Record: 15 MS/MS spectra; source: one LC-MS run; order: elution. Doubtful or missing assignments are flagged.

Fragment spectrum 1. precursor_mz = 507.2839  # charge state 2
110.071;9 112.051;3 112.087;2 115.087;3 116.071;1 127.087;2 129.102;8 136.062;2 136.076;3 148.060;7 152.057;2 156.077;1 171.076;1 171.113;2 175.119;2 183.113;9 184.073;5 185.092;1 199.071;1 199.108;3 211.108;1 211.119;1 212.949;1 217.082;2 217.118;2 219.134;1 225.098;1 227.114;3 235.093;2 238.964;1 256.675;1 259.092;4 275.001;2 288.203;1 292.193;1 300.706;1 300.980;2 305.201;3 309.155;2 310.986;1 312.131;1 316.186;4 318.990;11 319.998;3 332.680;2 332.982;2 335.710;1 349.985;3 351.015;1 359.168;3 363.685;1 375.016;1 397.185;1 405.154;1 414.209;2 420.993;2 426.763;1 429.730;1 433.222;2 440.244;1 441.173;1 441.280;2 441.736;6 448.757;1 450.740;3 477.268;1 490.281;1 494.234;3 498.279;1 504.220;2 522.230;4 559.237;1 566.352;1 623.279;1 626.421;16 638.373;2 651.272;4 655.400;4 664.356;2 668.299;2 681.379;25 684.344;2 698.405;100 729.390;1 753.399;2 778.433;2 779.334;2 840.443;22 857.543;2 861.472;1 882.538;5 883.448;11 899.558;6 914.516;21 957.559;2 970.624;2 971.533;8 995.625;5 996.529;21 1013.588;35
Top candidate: unassigned

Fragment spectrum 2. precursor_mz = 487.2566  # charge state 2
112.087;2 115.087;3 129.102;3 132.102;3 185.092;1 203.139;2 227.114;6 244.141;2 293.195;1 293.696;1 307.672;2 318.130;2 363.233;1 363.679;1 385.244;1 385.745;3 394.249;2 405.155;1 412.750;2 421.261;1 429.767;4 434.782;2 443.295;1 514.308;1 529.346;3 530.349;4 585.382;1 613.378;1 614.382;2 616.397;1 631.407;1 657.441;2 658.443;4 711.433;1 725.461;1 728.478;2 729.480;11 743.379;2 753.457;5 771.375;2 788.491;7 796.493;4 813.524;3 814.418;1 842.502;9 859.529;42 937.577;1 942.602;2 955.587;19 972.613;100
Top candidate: unknown
Several fragments fit a peptide of similar m/z: SRAKAVRAL, charge 2, m/z 486.31; its peaks: y1 132.102, y2 203.139, b2 244.141, b5 514.308, y5 529.346, b6 613.378, y6 657.441, y7 728.478

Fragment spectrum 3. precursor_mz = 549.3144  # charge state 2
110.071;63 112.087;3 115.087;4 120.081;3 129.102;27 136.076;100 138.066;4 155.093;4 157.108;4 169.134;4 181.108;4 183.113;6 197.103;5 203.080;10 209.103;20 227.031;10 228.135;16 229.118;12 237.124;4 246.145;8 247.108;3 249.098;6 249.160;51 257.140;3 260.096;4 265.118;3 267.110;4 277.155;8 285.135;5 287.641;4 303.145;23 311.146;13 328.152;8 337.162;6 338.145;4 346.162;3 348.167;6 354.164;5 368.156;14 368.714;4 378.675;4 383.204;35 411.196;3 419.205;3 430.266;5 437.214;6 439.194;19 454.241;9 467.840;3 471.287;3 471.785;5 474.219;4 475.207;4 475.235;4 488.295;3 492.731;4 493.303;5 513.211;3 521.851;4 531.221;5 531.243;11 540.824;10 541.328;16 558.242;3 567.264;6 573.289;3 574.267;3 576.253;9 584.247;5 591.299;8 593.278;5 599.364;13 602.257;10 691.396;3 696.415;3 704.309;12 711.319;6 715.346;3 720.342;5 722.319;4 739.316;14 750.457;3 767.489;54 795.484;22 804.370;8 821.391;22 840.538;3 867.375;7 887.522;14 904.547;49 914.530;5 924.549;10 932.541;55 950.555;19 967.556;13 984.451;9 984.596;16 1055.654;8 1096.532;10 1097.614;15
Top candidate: GRKEKPVHF
Assignment confidence: good
Ion assignments:
303.145: y2
599.364: b5
696.415: b6
795.484: b7
932.541: b8
285.135: y2-H2O
197.103: b2-NH3
454.241: b4-NH3
914.530: b8-H2O
767.489: a7
904.547: a8
110.071: imm(H)
112.087: imm(R-NH3)
120.081: imm(F)
Likely interfering peptide: IYTEHAHQV, charge 2, m/z 549.27; its peaks: y2 246.145, b2 277.155, y3 383.204, y5 591.299, b6 715.346, y6 720.342, y7 821.391, y8 984.451

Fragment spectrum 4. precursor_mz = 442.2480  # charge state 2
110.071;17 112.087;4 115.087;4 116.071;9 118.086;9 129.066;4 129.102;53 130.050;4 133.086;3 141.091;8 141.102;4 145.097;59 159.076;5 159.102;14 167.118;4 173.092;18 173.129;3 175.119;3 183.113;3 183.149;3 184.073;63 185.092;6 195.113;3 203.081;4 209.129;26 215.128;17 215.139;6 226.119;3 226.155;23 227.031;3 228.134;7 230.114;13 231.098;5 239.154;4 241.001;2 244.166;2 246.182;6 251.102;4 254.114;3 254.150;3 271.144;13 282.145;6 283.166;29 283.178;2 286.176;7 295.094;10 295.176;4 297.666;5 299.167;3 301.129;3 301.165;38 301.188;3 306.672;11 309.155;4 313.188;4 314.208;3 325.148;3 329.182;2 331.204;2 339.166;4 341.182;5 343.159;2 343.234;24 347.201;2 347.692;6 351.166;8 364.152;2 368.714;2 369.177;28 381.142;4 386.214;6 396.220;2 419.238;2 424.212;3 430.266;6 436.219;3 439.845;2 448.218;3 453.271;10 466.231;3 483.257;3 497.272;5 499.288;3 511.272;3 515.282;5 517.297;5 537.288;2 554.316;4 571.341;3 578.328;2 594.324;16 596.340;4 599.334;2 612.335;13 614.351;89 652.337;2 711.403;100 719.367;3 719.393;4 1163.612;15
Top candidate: TAPPSSPKV
Assignment confidence: firm
Ion assignments:
118.086: y1
246.182: y2
343.234: y3
430.266: y4
517.297: y5
614.351: y6
711.403: y7
173.092: b2
499.288: y5-H2O
596.340: y6-H2O
299.167: y6-NH3++
347.201: y7-H2O++
347.692: y7-NH3++
436.219: b5-H2O
145.097: a2
282.145: int PPS
295.176: int SPK-H2O
313.188: int SPK
369.177: int PPSS
466.231: int PPSSP
497.272: int PSSPK
594.324: int PPSSPK

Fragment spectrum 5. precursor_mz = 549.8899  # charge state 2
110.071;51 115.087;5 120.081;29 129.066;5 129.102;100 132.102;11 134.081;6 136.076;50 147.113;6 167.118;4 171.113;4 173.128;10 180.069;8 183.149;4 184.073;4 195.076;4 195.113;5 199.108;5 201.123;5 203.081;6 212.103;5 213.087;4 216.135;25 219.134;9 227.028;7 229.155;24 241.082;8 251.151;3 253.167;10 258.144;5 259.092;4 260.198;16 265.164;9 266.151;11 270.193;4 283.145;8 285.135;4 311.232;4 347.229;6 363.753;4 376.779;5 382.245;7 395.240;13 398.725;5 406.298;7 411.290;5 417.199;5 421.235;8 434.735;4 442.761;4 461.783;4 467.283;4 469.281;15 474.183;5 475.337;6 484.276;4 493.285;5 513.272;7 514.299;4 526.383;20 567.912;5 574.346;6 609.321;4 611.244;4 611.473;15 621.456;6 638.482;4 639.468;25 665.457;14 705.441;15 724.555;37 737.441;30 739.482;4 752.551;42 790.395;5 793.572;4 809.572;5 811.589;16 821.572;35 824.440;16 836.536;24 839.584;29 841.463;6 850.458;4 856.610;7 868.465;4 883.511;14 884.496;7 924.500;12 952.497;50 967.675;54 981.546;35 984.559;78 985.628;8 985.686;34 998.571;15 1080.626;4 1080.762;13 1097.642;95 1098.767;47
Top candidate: IRKKILSKL
Assignment confidence: firm
Ion assignments:
132.102: y1
260.198: y2
347.229: y3
985.686: y8
270.193: b2
526.383: b4
639.468: b5
752.551: b6
376.779: b6++
839.584: b7
967.675: b8
253.167: b2-NH3
621.456: b5-H2O
311.232: b5-H2O++
821.572: b7-H2O
411.290: b7-H2O++
475.337: b8-H2O++
611.473: a5
724.555: a6
811.589: a7
1098.767: prec

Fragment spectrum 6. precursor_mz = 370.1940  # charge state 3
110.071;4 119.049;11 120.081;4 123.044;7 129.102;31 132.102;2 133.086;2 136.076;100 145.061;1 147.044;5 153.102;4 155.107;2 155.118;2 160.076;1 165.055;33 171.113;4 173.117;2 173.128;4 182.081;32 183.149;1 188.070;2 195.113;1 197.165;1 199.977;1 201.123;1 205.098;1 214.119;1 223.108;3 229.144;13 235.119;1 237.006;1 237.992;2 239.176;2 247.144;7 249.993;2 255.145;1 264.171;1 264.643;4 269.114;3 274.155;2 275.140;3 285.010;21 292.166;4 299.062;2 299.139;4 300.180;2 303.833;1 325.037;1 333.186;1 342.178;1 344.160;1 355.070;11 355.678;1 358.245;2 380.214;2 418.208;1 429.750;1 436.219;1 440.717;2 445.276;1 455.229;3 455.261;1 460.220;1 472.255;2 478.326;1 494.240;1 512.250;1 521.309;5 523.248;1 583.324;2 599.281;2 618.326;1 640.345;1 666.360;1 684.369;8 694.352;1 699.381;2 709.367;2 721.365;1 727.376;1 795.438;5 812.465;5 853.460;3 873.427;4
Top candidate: KYYKGSLSY
Assignment confidence: firm
Ion assignments:
182.081: y1
269.114: y2
292.166: b2
455.229: b3
583.324: b4
640.345: b5
727.376: b6
274.155: b2-H2O
275.140: b2-NH3
709.367: b6-H2O
355.678: b6-NH3++
264.171: a2
699.381: a6
436.219: int YKGS
512.250: int YYKG
136.076: imm(Y)

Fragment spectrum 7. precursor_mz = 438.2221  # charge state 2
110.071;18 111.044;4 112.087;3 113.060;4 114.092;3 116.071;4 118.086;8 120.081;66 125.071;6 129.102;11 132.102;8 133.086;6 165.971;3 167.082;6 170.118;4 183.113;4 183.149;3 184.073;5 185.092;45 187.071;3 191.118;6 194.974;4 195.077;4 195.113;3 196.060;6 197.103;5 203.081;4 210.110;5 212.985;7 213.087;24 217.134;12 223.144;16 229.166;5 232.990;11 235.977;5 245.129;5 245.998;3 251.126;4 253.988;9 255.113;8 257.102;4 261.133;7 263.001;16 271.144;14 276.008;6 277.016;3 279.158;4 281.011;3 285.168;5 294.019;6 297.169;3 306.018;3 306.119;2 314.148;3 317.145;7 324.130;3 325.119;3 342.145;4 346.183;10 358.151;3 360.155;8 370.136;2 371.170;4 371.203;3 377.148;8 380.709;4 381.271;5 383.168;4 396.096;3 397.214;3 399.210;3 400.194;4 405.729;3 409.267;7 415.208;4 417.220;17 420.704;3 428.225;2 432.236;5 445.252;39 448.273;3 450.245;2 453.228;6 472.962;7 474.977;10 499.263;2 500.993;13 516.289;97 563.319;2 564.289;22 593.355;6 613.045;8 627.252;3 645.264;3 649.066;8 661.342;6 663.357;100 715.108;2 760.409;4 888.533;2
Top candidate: DPFAGRNV
Assignment confidence: good
Ion assignments:
118.086: y1
445.252: y4
516.289: y5
663.357: y6
760.409: y7
380.709: y7++
213.087: b2
360.155: b3
371.203: y3-NH3
428.225: y4-NH3
499.263: y5-NH3
195.077: b2-H2O
342.145: b3-H2O
314.148: b6-NH3++
371.170: b7-NH3++
185.092: a2
217.134: int PF-CO
245.129: int PF
285.168: int AGR
399.210: int AGRN
432.236: int FAGR
112.087: imm(R-NH3)
120.081: imm(F)

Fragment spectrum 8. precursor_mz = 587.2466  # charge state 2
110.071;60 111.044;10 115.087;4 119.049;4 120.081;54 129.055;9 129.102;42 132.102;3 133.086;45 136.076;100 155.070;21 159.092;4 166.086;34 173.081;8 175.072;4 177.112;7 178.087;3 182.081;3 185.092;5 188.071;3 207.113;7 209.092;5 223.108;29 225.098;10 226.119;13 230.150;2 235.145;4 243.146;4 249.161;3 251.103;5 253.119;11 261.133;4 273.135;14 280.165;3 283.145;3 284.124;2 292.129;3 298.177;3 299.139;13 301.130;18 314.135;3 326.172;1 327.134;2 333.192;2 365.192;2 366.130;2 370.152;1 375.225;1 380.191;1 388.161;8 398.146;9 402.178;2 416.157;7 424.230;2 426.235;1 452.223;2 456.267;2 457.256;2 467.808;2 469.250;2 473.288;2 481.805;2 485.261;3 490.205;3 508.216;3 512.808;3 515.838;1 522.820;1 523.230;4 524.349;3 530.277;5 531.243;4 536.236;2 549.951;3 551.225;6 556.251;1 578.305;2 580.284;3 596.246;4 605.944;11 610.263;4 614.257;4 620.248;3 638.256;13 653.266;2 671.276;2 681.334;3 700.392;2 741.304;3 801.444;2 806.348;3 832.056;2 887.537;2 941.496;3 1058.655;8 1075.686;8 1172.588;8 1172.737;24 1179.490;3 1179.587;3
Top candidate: SYYHSPADSF
Assignment confidence: fair
Runners-up: SYHYSPADSF (speculative)
The peaks leave doubt about the order of one residue pair.
Ion assignments (first sequence):
166.086: y1
253.119: y2
536.236: y5
251.103: b2
551.225: b4
638.256: b5
806.348: b7
620.248: b5-H2O
223.108: a2
523.230: a4
610.263: a5
284.124: int PAD
370.152: int YHS-H2O
388.161: int YHS
110.071: imm(H)
120.081: imm(F)
136.076: imm(Y)

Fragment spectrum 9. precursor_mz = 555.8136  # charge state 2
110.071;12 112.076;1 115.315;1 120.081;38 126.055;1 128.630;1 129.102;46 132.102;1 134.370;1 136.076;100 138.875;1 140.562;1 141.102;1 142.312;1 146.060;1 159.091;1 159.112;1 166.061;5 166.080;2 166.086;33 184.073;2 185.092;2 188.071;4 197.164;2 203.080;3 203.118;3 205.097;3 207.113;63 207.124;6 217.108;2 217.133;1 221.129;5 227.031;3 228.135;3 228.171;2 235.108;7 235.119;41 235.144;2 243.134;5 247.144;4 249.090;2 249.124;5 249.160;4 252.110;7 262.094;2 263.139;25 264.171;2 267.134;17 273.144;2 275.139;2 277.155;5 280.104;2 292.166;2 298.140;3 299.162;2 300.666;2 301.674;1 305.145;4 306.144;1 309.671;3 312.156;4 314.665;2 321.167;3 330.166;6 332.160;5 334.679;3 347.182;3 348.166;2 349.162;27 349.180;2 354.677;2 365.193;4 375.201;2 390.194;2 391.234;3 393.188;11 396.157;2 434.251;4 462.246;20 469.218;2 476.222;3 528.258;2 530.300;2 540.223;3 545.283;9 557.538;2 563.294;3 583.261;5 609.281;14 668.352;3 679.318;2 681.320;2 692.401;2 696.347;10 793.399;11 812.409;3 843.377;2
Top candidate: no reliable match
Several fragments fit a peptide of similar m/z: AYPHNLM[+15.9949]TF, charge 2, m/z 555.26; its peaks: y1 166.086, b2 235.108, y2 267.134, b3 332.160, b4 469.218, b5 583.261, b6 696.347, b7 843.377

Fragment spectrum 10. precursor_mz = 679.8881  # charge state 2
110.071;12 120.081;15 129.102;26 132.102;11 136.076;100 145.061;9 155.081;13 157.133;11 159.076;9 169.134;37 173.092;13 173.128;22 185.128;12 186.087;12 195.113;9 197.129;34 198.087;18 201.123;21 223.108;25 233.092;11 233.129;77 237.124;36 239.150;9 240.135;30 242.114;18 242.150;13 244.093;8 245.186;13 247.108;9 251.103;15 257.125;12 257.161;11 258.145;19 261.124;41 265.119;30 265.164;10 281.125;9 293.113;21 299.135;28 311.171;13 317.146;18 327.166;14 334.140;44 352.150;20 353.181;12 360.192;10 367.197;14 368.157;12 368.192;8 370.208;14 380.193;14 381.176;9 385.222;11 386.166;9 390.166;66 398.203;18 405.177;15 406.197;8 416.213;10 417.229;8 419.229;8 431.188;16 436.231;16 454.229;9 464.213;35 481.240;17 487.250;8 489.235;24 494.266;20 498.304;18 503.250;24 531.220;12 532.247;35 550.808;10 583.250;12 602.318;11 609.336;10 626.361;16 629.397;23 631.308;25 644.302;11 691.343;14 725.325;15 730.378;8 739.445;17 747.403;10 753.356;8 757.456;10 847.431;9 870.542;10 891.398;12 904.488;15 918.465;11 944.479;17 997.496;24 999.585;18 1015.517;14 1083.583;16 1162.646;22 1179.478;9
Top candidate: VPYEIQKGQALI
Assignment confidence: firm
Ion assignments:
132.102: y1
245.186: y2
629.397: y6
757.456: y7
870.542: y8
999.585: y9
1162.646: y10
197.129: b2
360.192: b3
489.235: b4
602.318: b5
730.378: b6
169.134: a2
136.076: imm(Y)

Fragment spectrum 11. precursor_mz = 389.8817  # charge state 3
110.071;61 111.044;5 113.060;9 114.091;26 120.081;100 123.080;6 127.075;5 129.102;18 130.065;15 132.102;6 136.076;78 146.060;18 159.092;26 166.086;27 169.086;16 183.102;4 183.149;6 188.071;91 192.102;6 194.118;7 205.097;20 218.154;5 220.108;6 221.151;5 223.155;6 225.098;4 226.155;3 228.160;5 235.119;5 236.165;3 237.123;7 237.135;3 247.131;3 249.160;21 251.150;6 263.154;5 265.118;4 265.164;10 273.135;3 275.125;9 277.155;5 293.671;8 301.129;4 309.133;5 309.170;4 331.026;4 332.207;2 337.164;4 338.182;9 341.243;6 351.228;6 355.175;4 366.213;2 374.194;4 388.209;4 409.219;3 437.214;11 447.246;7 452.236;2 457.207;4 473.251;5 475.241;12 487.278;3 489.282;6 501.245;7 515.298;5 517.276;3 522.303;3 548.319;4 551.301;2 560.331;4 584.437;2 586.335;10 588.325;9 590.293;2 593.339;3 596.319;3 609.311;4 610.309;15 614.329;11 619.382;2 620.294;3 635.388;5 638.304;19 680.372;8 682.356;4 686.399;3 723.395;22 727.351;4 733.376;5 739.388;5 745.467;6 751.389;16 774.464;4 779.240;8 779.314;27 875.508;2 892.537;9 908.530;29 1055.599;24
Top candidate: IYTVHHIVW
Assignment confidence: tentative
Ion assignments:
205.097: y1
277.155: b2
614.329: b5
751.389: b6
596.319: b5-H2O
733.376: b6-H2O
249.160: a2
586.335: a5
723.395: a6
338.182: int TVH
374.194: int VHH
388.209: int HHI
475.241: int TVHH
487.278: int VHHI
501.245: int YTVH
110.071: imm(H)
136.076: imm(Y)
159.092: imm(W)

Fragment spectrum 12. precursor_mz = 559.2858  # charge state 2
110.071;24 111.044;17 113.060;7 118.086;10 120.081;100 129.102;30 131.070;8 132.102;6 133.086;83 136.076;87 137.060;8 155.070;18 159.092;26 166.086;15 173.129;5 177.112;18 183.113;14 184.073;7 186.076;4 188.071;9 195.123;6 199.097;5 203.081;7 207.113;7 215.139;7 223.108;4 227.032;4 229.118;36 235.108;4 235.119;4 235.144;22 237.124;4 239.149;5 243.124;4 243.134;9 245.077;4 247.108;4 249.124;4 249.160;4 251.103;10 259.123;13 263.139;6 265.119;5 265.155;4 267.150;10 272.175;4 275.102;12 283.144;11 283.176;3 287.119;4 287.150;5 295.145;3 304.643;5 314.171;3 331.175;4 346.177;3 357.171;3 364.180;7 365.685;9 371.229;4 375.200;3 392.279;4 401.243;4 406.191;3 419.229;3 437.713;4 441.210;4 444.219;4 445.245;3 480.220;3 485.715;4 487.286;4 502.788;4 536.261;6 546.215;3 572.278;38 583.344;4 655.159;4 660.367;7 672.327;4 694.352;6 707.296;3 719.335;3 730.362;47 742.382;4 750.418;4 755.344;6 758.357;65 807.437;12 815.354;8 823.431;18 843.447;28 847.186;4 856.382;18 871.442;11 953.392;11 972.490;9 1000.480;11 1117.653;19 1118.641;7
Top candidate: DARTQWIEV
Assignment confidence: fair
Ion assignments:
118.086: y1
444.219: b4
572.278: b5
758.357: b6
871.442: b7
1000.480: b8
229.118: y2-H2O
730.362: a6
843.447: a7
972.490: a8
159.092: imm(W)

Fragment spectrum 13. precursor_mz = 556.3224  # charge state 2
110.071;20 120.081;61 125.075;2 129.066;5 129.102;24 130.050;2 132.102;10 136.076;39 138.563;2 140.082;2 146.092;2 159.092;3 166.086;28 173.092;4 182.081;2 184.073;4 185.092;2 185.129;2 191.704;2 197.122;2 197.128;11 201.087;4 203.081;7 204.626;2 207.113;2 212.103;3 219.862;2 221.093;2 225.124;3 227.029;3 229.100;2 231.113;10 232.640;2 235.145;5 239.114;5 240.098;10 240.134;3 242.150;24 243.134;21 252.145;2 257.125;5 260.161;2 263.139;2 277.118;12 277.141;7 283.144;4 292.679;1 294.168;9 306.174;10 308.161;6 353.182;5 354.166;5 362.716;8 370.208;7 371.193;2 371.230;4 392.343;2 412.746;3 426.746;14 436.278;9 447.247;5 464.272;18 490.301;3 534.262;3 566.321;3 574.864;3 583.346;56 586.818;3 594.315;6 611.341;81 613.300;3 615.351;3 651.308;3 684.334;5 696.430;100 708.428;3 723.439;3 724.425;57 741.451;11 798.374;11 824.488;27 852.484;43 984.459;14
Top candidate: HRGLFIQQL
Assignment confidence: good
Ion assignments:
132.102: y1
260.161: y2
294.168: b2
464.272: b4
232.640: b4++
611.341: b5
306.174: b5++
724.425: b6
362.716: b6++
852.484: b7
426.746: b7++
242.150: y2-H2O
243.134: y2-NH3
370.208: y3-H2O
371.193: y3-NH3
277.141: b2-NH3
447.247: b4-NH3
594.315: b5-NH3
436.278: a4
583.346: a5
696.430: a6
824.488: a7
257.125: int QQ
110.071: imm(H)
120.081: imm(F)

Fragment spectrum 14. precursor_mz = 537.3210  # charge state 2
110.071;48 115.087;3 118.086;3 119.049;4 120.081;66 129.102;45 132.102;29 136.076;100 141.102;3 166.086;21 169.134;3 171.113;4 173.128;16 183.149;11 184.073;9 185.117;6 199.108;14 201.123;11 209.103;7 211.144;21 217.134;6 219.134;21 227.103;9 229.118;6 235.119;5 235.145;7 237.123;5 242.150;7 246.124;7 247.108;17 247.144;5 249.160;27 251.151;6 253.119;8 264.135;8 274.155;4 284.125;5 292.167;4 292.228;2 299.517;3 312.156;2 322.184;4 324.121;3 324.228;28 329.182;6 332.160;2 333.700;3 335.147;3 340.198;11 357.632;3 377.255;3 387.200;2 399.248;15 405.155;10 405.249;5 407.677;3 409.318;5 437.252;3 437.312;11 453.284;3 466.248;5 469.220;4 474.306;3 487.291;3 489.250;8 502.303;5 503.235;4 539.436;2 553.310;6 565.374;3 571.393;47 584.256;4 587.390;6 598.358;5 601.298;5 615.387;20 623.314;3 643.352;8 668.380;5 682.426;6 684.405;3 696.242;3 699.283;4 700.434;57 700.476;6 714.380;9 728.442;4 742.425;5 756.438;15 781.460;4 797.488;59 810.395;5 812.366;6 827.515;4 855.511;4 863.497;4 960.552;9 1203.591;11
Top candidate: IPIEFRVSL
Assignment confidence: good
Ion assignments:
132.102: y1
219.134: y2
474.306: y4
863.497: y7
960.552: y8
211.144: b2
324.228: b3
756.438: b6
855.511: b7
201.123: y2-H2O
183.149: a2
728.442: a6
827.515: a7
643.352: int PIEFR
742.425: int PIEFRV
120.081: imm(F)

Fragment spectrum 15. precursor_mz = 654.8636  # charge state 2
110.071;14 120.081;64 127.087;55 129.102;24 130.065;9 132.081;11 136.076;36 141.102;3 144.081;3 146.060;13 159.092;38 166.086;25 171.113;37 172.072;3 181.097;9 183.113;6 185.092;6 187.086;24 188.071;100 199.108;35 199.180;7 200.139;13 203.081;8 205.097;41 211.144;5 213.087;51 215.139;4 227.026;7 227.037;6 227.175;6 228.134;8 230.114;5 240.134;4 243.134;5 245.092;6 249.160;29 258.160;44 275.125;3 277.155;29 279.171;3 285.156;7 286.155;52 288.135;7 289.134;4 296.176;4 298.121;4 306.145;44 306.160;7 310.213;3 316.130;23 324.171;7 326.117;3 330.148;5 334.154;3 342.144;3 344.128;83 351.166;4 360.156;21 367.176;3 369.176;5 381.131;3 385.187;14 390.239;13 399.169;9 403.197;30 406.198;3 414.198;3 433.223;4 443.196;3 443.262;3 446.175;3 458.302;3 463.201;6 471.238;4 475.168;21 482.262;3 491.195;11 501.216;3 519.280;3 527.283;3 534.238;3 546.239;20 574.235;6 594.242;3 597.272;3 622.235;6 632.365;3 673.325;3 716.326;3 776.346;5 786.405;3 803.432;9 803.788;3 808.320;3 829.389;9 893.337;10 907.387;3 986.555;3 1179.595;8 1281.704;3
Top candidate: IYLLENGLNLF
Assignment confidence: fair
Ion assignments:
166.086: y1
279.171: y2
277.155: b2
390.239: b3
632.365: b5
803.432: b7
786.405: b7-NH3
249.160: a2
120.081: imm(F)
136.076: imm(Y)

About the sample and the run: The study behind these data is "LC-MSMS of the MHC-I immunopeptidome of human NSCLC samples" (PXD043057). Taxon: Homo sapiens. Proteolytic digestion was not part of the sample preparation. Instrument for these spectra: orbitrap.